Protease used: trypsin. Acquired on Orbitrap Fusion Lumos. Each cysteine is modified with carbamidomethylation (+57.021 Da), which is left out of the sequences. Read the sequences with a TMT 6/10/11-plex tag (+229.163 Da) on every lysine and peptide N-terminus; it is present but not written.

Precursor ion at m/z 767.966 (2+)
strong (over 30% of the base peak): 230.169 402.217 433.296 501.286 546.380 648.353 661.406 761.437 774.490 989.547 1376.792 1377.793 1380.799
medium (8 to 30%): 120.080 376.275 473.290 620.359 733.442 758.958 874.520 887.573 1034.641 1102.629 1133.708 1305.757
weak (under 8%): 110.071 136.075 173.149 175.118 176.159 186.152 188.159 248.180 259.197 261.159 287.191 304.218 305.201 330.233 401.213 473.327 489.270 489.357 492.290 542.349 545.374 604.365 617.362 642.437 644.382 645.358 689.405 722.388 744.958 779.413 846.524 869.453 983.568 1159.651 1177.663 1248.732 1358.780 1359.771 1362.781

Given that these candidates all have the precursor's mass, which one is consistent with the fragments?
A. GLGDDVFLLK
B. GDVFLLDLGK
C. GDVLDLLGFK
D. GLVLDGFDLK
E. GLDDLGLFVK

Choice B (GDVFLLDLGK). Matched fragment ions of the b and y series: 5 for A, 18 for B, 8 for C, 5 for D and 4 for E.

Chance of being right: 0.99
Fragment annotation:
- b7, 989.547
- b2, 402.217
- y3, 546.380
- b4, 648.353
- whole tag, 230.169
- b5, 761.437
- b3, 501.286
- y5, 774.490
- y4, 661.406
- y2, 433.296
- b6, 874.520
- y1, 376.275
- y6, 887.573
- y7, 1034.641
- y8, 1133.708
- a4, 620.359
- b8, 1102.629
- precursor-H2O++, 758.958
- a5, 733.442
- a3, 473.290
- imm(F), 120.080
- b9, 1159.651
- b1, 287.191
- y9, 1248.732
- a6, 846.524
- a1, 259.197
- int FL, 261.159
- int FLLD, 489.270
- y4-NH3, 644.382